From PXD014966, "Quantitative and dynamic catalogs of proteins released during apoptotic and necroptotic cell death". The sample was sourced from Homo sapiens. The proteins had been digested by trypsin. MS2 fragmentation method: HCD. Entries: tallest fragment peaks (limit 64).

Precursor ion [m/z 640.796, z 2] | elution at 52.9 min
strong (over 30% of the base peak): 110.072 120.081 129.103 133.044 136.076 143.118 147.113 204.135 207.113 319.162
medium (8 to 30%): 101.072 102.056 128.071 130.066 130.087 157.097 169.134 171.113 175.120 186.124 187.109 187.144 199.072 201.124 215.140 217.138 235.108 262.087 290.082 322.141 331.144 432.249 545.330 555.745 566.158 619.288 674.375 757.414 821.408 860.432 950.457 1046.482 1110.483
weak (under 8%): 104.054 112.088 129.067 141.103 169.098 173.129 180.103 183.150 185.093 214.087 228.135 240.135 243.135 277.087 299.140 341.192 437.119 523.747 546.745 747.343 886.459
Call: GIC(+57.02)EM(+15.99)ELLDGK
ID confidence: 0.99
Other contenders: none
PTMs: carbamidomethylation on C3 and oxidation on M5
Formula: C52H89N13O20S2
Theoretical neutral mass: 1279.5788 Da
Share of listed intensity explained: 52%
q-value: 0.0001
Protein's organism: Homo sapiens
Order not shown by the fragments: G1-I2
Peak assignments:
143.118 → a2
133.044 → immonium C(cam)
204.135 → y2
129.103 → y1-H2O
319.162 → y3
147.113 → y1
171.113 → b2
432.249 → y4
130.087 → y1-NH3
102.056 → immonium E
821.408 → y7
555.745 → y9++
1110.483 → y9
757.414 → y7-CH4SO
674.375 → y6
545.330 → y5
1046.482 → y9-CH4SO
566.158 → int(C(+57.02)EM(+15.99)E)
331.144 → b3
950.457 → y8
187.109 → y2-NH3
186.124 → y2-H2O
546.745 → y9-H2O++
437.119 → int(C(+57.02)EM(+15.99))
886.459 → y8-CH4SO
104.054 → immonium M
523.747 → y9-CH4SO++